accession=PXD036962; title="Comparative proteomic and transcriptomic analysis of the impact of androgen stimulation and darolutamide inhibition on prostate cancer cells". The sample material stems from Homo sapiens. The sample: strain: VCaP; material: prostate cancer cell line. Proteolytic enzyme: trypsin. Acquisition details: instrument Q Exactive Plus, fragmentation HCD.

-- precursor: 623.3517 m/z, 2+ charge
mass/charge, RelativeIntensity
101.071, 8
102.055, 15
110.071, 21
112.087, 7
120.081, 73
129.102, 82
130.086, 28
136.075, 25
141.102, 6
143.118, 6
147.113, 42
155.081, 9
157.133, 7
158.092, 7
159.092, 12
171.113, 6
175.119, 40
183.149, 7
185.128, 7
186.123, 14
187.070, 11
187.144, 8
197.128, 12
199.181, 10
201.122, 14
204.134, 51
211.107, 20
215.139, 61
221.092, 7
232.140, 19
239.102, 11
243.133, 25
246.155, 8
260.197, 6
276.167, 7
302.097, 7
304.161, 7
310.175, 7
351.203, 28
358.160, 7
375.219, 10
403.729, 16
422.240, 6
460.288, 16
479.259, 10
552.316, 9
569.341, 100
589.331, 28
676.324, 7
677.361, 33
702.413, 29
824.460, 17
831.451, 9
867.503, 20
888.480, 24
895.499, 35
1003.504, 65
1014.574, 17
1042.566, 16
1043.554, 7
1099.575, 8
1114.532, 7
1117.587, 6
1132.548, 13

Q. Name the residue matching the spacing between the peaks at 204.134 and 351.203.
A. The two peaks differ by 147.069; this matches phenylalanine (F), residue mass 147.068.

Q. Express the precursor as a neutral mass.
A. 1244.689 Da [(m/z − 1.00728) × 2].

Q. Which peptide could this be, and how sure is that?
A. RLLADPTGAFGK
Chance of being right: 99%

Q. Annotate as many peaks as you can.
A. 147.113 is y1 +K, 204.134 is y2 +G, 351.203 is y3 +F, 422.240 is y4 +A, 479.259 is y5 +G, 677.361 is y7 +PT, 569.341 is b5, 824.460 is b8 +PTG, 895.499 is b9 +A, 1042.566 is b10 +F, 129.102 is y1-H2O, 130.086 is y1-NH3, 186.123 is y2-H2O, 552.316 is b5-NH3, 375.219 is b7-H2O^2, 403.729 is b8-H2O^2, 867.503 is a9, 1014.574 is a10, 112.087 is Imm-R-NH3, 120.081 is Imm-F

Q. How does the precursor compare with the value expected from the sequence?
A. The calculated value is m/z 623.3511, and the resulting error is +0.9 ppm.